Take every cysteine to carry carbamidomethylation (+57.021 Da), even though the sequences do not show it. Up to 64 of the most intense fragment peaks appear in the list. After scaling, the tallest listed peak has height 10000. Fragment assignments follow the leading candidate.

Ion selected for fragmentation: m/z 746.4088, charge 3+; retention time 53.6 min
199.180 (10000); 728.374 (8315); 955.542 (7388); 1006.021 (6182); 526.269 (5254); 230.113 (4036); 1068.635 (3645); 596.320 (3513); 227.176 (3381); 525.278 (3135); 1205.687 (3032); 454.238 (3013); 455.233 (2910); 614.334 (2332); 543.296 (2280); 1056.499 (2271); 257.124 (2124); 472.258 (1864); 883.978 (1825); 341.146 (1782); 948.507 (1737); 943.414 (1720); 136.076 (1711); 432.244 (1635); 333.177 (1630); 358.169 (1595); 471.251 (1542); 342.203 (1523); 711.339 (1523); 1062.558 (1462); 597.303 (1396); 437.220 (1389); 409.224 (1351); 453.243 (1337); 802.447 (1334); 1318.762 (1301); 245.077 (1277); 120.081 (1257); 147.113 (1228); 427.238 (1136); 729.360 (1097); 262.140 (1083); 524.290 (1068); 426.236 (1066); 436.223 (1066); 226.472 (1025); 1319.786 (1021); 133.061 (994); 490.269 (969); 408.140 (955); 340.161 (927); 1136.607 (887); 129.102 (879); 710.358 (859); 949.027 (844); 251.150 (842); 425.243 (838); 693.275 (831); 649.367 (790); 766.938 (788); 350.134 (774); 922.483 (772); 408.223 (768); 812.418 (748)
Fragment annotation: y1 +K at 147.113; y2 +D at 262.140; y3 +A at 333.177; y4 +V at 432.244; y9 at 955.542; y10 +L at 1068.635; y11 +H at 1205.687; y12 +I at 1318.762; y14++ +DV at 766.938; y15++ +A at 802.447; y16++ +Y at 883.978; y17++ +E at 948.507; y18++ +D at 1006.021; y19++ +L at 1062.558; b2 +LL at 227.176; b3 +D at 342.203; b4 +E at 471.251; y1-H2O at 129.102; a2 at 199.180; int. DE at 245.077; int. IH at 251.150; int. YAD at 350.134; int. DEY at 408.140; imm(Y) at 136.076
Shortlist:
- LLDEYADVIHLPVDIVVADK	0.99
Modified residues: none
Formula: C103H165N23O32
Theoretical neutral mass: 2236.1991 Da
Error: +2.4 ppm
Cleavages seen: 14 of 19

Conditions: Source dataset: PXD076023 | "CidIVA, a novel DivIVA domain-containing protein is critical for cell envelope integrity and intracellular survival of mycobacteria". The sample: organism: Mycobacterium smegmatis; material: cell lysate immunoprecipitate; treatment: anti-FLAG pull-down; time: 12 h growth. Proteolysis: trypsin. Measured on orbitrap (HCD).